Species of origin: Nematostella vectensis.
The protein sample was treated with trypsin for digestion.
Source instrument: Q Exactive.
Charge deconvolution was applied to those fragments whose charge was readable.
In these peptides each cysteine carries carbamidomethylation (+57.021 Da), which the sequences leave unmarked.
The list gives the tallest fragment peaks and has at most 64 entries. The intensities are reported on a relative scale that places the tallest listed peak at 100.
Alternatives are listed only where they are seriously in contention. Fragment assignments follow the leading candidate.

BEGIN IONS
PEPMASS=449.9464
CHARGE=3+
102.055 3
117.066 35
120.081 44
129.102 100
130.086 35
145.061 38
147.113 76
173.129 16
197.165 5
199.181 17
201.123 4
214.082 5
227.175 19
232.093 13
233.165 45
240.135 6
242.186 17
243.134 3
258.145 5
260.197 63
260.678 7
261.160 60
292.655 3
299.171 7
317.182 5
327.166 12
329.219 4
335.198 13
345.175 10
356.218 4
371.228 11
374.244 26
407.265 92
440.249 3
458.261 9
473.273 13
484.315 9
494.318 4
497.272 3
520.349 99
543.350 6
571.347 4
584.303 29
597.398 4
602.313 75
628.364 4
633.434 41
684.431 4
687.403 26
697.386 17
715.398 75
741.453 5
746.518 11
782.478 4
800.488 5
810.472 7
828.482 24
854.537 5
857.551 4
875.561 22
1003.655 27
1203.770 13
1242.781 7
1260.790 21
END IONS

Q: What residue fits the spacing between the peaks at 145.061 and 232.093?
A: The gap amounts to 87.032; the matching residue is serine (S) at residue mass 87.032.

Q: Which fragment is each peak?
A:
147.11,y_1 +K
260.20,y_2 +I
407.27,y_3 +F
520.35,y_4 +I
260.68,y_4^2
633.43,y_5 +L
746.52,y_6 +I
875.56,y_7 +E
1003.66,y_8 +K
1203.77,y_10 +SL
1260.79,y_11 +G
145.06,b_2 +SG
232.09,b_3 +S
345.18,b_4 +L
473.27,b_5 +K
602.31,b_6 +E
715.40,b_7 +I
828.48,b_8 +L
129.10,y_1-H2O
130.09,y_1-NH3
242.19,y_2-H2O
857.55,y_7-H2O
1242.78,y_11-H2O
214.08,b_3-H2O
327.17,b_4-H2O
584.30,b_6-H2O
292.66,b_6-H2O^2
697.39,b_7-H2O
810.47,b_8-H2O
117.07,a_2
317.18,a_4
687.40,a_7
800.49,a_8
173.13,internal SL-CO
199.18,internal IL-CO
201.12,internal SL
227.18,internal IL
233.17,internal IF-CO
240.14,internal KE-H2O
243.13,internal EI
258.15,internal KE
261.16,internal IF
329.22,internal SLK
356.22,internal EIL
371.23,internal LKE
374.24,internal LIF
458.26,internal SLKE
484.32,internal LKEI
102.06,imm. E
120.08,imm. F

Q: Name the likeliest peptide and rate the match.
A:
  SGSLKEILIFIK - 99%

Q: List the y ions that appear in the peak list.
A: y1, y2, y3, y4, y5, y6, y7, y8, y10 and y11.

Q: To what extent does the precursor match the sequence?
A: m/z (calc) = 449.9464; error = 0.0 ppm.